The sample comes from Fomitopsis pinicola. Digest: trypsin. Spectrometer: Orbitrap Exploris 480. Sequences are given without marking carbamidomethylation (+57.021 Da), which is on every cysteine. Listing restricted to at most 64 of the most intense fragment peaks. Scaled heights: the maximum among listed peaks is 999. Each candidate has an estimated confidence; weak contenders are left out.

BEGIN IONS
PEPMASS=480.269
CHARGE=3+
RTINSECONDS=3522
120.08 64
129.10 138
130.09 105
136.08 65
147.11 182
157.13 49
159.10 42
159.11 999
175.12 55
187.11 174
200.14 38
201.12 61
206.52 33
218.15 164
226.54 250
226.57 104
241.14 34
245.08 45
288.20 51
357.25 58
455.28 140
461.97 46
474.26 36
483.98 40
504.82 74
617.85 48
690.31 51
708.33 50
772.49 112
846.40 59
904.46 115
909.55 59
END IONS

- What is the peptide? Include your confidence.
  SVEDVHNLLTIAK
Confidence: 99%

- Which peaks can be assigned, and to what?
  129.10 is y1-H2O | 130.09 is y1-NH3 | 147.11 is y1 | 159.11 is a2 | 187.11 is b2 | 200.14 is y2-H2O | 201.12 is y2-NH3 | 218.15 is y2 | 245.08 is internal-ED | 455.28 is y8^2+ | 474.26 is parent-H2O^3+ | 504.82 is y9^2+ | 617.85 is y11-H2O^2+ | 772.49 is y7 | 909.55 is y8

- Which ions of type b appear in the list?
  b2.

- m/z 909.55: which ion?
  mz=909.55; ion=y8; description=the last 8 residues (HNLLTIAK), charge 1+

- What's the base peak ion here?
  Ion a2 is the peak at m/z 159.11: the first 2 residues (SV), charge 1+, minus CO.

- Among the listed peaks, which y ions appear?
  y1, y2, y7, y8 and y9.